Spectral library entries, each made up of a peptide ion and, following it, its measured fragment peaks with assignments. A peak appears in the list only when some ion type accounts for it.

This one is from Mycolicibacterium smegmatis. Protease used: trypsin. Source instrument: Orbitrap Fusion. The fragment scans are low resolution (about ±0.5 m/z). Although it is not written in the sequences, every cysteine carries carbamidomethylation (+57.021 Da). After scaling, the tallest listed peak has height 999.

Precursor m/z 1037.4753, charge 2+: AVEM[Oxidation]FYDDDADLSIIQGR
BEGIN PEAKS
[1318.59,296] [y12 M+1]
[1317.65,481] [y12]
[1087.65,395] [y10]
[1028.65,388] [prec-H2O++]
[814.81,282] [y14++]
[786.51,450] [y7]
[673.34,623] [y6]
[473.28,751] [y4]
[447.30,731] [b4]
[430.25,293] [b4-NH3]
[360.15,436] [y3]
[300.15,530] [b3]
[232.18,399] [y2]
[175.09,999] [y1]
[171.14,770] [b2]
[157.13,276] [y1-H2O]
[143.10,345] [a2]
[136.12,763] [imm. Y]
END PEAKS
P(correct): 0.99

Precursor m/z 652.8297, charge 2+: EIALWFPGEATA
BEGIN PEAKS
[761.36,76] [b6 M+1]
[760.37,264] [b6]
[742.33,67] [b6-H2O]
[732.34,67] [a6]
[693.25,98] [y7 M+1]
[692.42,297] [y7]
[674.36,159] [y7-H2O]
[613.37,173] [b5]
[595.34,262] [b5-H2O]
[585.31,209] [a5]
[546.36,125] [y6 M+1]
[545.34,669] [y6]
[427.32,238] [b4]
[409.21,186] [b4-H2O]
[314.19,724] [b3]
[296.15,361] [b3-H2O]
[243.14,466] [b2]
[225.21,110] [b2-H2O]
[215.13,999] [a2]
[191.12,722] [y2]
[173.11,378] [y2-H2O]
[159.08,617] [imm. W]
END PEAKS
P(correct): 0.99

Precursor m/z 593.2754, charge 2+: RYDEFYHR
BEGIN PEAKS
[1030.44,114] [y7 M+1]
[1029.47,337] [y7]
[1012.44,194] [y7-NH3]
[1011.44,192] [b7]
[983.47,294] [a7]
[874.49,367] [b6]
[866.48,112] [y6]
[846.42,273] [a6]
[751.35,225] [y5]
[711.45,115] [b5]
[694.26,92] [b5-NH3]
[683.37,71] [a5]
[622.34,124] [y4]
[515.29,167] [y7++]
[435.31,283] [b3]
[418.12,162] [b3-NH3]
[295.16,151] [y2-NH3]
[175.13,999] [y1]
[158.09,104] [y1-NH3]
[136.09,150] [imm. Y]
[129.08,158] [a1]
END PEAKS
P(correct): 0.99

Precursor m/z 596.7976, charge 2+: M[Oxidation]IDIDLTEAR
BEGIN PEAKS
[1045.59,86] [y9]
[933.39,212] [y8 M+1]
[932.47,999] [y8]
[818.45,107] [b7]
[817.52,300] [y7]
[705.31,99] [y6 M+1]
[704.40,539] [y6]
[604.36,60] [b5]
[590.33,90] [y5 M+1]
[589.39,394] [y5]
[476.21,265] [y4]
[459.32,52] [y4-NH3]
[376.16,335] [b3]
[375.26,120] [y3]
[358.14,96] [b3-H2O or y3-NH3]
[261.10,242] [b2]
[246.16,253] [y2]
[233.08,922] [a2]
[229.09,117] [y2-NH3]
[175.12,207] [y1]
[157.03,75] [y1-H2O]
END PEAKS
P(correct): 0.99

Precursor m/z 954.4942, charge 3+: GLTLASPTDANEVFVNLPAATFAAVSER
BEGIN PEAKS
[1347.65,89] [y13 M+1]
[1346.74,101] [y13]
[1232.61,112] [y12]
[1120.62,409] [y11 M+1]
[1119.57,999] [y11]
[1022.56,79] [y10]
[951.34,111] [y9]
[881.43,61] [y8 M+1]
[880.43,111] [y8]
[846.58,61] [y16++]
[779.41,130] [y7]
[632.34,82] [y6]
[560.48,134] [y11++]
[543.34,62] [b6]
[525.24,119] [b6-H2O]
[456.27,77] [b5]
[428.35,62] [a5]
[391.19,88] [y3]
[385.22,67] [b4]
[367.27,65] [b4-H2O]
[286.08,59] [y2-H2O]
[272.14,113] [b3]
[254.10,116] [b3-H2O]
[175.07,129] [y1]
[120.19,81] [imm. F]
END PEAKS
P(correct): 0.99